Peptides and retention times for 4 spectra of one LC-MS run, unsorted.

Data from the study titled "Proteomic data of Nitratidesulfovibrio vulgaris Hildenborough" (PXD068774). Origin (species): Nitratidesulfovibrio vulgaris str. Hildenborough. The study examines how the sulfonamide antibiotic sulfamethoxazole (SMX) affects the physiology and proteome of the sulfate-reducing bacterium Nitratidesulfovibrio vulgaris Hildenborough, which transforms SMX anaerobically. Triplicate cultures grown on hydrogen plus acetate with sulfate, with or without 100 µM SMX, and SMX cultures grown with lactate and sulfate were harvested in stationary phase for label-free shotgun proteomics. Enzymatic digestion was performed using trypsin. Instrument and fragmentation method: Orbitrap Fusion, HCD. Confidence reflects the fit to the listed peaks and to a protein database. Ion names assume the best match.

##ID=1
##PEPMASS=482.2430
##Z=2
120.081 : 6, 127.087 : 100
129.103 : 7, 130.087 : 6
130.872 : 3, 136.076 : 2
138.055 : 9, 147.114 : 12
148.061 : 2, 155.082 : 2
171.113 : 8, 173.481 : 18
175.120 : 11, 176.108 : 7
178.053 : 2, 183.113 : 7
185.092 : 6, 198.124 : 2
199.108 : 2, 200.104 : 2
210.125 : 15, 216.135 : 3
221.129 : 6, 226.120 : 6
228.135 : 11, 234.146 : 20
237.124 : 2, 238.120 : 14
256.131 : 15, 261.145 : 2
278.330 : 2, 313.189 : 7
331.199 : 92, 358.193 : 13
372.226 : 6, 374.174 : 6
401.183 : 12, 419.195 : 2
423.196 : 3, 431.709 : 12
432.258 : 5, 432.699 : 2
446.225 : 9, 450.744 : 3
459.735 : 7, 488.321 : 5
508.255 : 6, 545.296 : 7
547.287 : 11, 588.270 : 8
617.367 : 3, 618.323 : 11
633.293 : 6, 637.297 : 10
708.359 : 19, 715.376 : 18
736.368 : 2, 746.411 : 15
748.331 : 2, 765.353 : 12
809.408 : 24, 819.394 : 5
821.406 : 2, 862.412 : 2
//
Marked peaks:
m/z 147.114: y1 +K
m/z 234.146: y2 +S
m/z 331.199: y3 +P
m/z 446.225: y4 +D
m/z 545.296: y5 +V
m/z 708.359: y6 +Y
m/z 809.408: y7 +T
m/z 155.082: b1 +(+57.02)-P
m/z 256.131: b2 +T
m/z 419.195: b3 +Y
m/z 633.293: b5 +VD
m/z 129.103: y1-H2O
m/z 130.087: y1-NH3
m/z 216.135: y2-H2O
m/z 313.189: y3-H2O
m/z 238.120: b2-H2O
m/z 401.183: b3-H2O
m/z 127.087: a1
m/z 228.135: a2
m/z 185.092: internal PS
m/z 136.076: immonium Y
Peptide call: (+57.02)-PTYVDPSK
Probability: 0.85
Could also be: -
RT (min): 21.9

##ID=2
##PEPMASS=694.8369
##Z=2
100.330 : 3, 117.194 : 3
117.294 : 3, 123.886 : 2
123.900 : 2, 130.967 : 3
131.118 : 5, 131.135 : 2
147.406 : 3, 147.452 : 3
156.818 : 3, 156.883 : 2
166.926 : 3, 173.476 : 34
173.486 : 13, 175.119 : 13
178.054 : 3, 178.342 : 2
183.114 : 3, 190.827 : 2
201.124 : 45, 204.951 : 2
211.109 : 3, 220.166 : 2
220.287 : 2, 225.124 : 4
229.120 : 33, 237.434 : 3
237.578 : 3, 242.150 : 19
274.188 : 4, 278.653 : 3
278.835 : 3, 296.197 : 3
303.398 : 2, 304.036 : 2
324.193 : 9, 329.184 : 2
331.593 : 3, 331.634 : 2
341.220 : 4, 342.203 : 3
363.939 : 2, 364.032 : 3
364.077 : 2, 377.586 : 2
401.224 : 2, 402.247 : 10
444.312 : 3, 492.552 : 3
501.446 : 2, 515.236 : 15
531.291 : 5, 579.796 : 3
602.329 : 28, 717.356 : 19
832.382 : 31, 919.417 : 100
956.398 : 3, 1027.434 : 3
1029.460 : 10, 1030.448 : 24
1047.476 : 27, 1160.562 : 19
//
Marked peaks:
m/z 175.119: y1 +R
m/z 274.188: y2 +V
m/z 402.247: y3 +Q
m/z 531.291: y4 +E
m/z 602.329: y5 +A
m/z 717.356: y6 +D
m/z 832.382: y7 +D
m/z 919.417: y8 +S
m/z 1047.476: y9 +Q
m/z 1160.562: y10 +L
m/z 229.120: b2 +EV
m/z 342.203: b3 +L
m/z 1029.460: y9-H2O
m/z 1030.448: y9-NH3
m/z 515.236: y9-H2O++
m/z 211.109: b2-H2O
m/z 324.193: b3-H2O
m/z 201.124: a2
m/z 242.150: internal LQ
m/z 329.184: internal LQS
m/z 341.220: internal VLQ
Peptide call: EVLQSDDAEQVR
Probability: 0.99
Could also be: -
RT (min): 23.4

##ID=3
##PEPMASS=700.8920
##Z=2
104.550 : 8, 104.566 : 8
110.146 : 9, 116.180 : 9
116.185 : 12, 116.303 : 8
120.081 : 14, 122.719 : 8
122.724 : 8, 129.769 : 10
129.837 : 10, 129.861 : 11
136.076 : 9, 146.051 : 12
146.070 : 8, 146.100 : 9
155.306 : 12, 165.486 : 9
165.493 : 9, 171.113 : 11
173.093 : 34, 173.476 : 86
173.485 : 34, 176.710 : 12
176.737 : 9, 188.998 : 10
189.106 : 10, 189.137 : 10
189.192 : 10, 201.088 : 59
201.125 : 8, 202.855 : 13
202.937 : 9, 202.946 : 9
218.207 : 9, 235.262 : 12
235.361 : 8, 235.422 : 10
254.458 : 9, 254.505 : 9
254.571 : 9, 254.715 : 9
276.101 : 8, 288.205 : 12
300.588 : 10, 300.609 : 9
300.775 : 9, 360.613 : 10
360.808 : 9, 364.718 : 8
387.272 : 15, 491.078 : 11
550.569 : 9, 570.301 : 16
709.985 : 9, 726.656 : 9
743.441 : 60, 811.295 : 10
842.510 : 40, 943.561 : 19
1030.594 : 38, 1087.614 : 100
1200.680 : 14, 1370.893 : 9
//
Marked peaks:
m/z 288.205: y2 +LR
m/z 387.272: y3 +V
m/z 743.441: y6 +EQV
m/z 842.510: y7 +V
m/z 943.561: y8 +T
m/z 1030.594: y9 +S
m/z 1087.614: y10 +G
m/z 201.088: b2 +AE
m/z 173.093: a2
Peptide call: AEIGSTVEQVVLR
Probability: 0.99
Could also be: -
RT (min): 66.9

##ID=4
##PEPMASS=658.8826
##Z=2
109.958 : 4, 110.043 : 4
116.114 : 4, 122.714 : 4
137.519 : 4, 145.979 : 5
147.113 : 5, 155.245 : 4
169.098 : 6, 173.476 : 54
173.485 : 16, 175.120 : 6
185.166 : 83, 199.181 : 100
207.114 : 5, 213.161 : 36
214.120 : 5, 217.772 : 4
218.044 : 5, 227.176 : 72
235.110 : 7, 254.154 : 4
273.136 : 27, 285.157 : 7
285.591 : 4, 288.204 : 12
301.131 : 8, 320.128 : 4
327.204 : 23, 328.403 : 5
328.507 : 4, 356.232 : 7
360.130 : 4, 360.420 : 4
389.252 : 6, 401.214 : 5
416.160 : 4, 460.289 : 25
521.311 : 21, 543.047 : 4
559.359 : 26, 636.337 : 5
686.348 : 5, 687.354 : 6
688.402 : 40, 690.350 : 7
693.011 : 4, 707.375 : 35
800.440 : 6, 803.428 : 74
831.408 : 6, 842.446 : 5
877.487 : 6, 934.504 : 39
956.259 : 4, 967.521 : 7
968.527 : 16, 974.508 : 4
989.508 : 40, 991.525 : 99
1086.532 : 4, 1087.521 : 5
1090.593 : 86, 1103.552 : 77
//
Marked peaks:
m/z 147.113: y1 +K
m/z 521.311: y4 +NFI
m/z 636.337: y5 +N(+0.98)
m/z 707.375: y6 +A
m/z 877.487: y8 +GI
m/z 934.504: y9 +G
m/z 991.525: y10 +G
m/z 1090.593: y11 +V
m/z 227.176: b2 +LI
m/z 690.350: y6-NH3
m/z 803.428: y7-NH3
m/z 199.181: a2
m/z 185.166: internal IV-CO
m/z 213.161: internal IV
m/z 214.120: internal VGG
m/z 285.157: internal GGGI
m/z 327.204: internal IVGG
Peptide call: LIVGGGIAN(+0.98)NFIK
Probability: 0.95
Could also be: -
RT (min): 87.6